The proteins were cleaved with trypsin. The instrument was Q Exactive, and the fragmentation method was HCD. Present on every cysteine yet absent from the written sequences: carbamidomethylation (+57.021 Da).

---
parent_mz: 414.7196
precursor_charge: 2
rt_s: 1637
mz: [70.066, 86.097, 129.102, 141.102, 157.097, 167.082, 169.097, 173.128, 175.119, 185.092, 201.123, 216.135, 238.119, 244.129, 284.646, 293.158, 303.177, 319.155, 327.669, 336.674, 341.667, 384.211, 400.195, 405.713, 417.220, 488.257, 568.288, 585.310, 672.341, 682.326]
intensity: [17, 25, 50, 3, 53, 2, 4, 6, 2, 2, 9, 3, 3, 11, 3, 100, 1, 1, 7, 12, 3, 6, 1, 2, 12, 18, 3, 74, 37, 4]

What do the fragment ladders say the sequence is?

Precursor record: m/z 414.7196 | charge 2+ | neutral mass 827.425 Da.

Take water plus a proton (19.018) as the start and read the y series from the C-terminus:
y1 175.119: +156.101 = R
y2 303.177: +128.058 = Q
y3 417.220: +114.043 = N
y4 488.257: +71.037 = A
y5 585.310: +97.053 = P
y6 672.341: +87.031 = S
From the end of the y ladder to the whole peptide (MH+): 156.09 = a gap that may be R, or G + V (this step gives no order)

We read the b series from the N-terminus, starting from a proton (1.007):
b(n) 157.097: +156.090 = a gap that may be R, or G + V (this step gives no order)
b(n) 244.129: +87.032 = S

Partial sequence: (156.090 Da)SPANQR.

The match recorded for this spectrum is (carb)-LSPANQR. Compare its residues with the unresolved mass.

(carb)-L accounts for the 156.090 gap (calc. 156.090).
Total: 827.425 Da calculated, 827.425 Da from the precursor.

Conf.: high, 85%
Annotated peaks: 175.119 y1; 303.177 y2; 417.220 y3; 488.257 y4; 585.310 y5; 293.158 y5(2+); 672.341 y6; 336.674 y6(2+); 157.097 b1; 244.129 b2; 400.195 y3-NH3; 568.288 y5-NH3; 284.646 y5-NH3(2+); 327.669 y6-H2O(2+); 129.102 a1; 216.135 a2; 405.713 p-H2O(2+); 141.102 PA-CO internal; 167.082 SP-H2O internal; 169.097 PA internal; 185.092 SP internal; 70.066 imm(P); 86.097 imm(L/I)